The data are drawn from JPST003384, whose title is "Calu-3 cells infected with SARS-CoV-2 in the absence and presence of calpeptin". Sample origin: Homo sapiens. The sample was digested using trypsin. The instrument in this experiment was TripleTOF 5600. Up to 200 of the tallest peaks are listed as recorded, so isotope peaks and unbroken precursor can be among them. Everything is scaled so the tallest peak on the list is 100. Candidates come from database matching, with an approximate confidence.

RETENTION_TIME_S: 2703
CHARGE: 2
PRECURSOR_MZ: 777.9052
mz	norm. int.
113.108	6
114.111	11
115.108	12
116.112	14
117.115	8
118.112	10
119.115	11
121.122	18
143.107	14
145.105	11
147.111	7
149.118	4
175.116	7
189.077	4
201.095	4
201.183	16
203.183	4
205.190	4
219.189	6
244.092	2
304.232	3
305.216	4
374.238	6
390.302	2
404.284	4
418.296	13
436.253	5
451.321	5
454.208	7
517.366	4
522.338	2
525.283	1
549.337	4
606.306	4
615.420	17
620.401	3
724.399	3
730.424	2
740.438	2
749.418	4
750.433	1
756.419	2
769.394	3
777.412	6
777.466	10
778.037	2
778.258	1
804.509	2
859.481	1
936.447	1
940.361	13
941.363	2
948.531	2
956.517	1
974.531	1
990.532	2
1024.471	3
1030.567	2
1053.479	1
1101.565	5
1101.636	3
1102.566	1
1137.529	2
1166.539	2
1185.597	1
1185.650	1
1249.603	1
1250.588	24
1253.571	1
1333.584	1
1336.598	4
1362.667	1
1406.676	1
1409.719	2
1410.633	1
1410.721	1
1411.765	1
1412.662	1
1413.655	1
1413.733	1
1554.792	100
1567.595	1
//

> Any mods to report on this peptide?
Yes, specifically an iTRAQ 8-plex tag on the N-terminus and methylthio (MMTS) blocking on C1.

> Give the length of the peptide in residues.
It contains 11 residues.

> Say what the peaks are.
ion	m/z
y1+	175.12
y5+	615.42
y7+	859.48
y9+	1030.57
y10+	1101.57
b1+	454.21
b6+	940.36
b7+	1053.48
b8+	1166.54
y8-NH3+	956.52
b9-H2O+	1249.60
b9-NH3+	1250.59
b10-H2O+	1362.67
prec-NH3++	769.39
prec+	1554.79
reporter	113.11
reporter	114.11
reporter	115.11
reporter	116.11
reporter	117.12
reporter	118.11
reporter	119.12
reporter	121.12
b6+ M+1	941.36
y10+ M+1	1102.57

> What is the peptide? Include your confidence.
1. [iTRAQ8plex]-C[Methylthio]AGNEDIITLR, probability 0.90

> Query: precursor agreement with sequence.
Theory gives m/z 777.8997; the error is then +7.1 ppm.

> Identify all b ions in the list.
b1, b6, b7 and b8.

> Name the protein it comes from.
Proliferating cell nuclear antigen (PCNA, P12004), residues 81 to 91.

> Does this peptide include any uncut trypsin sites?
The peptide contains none.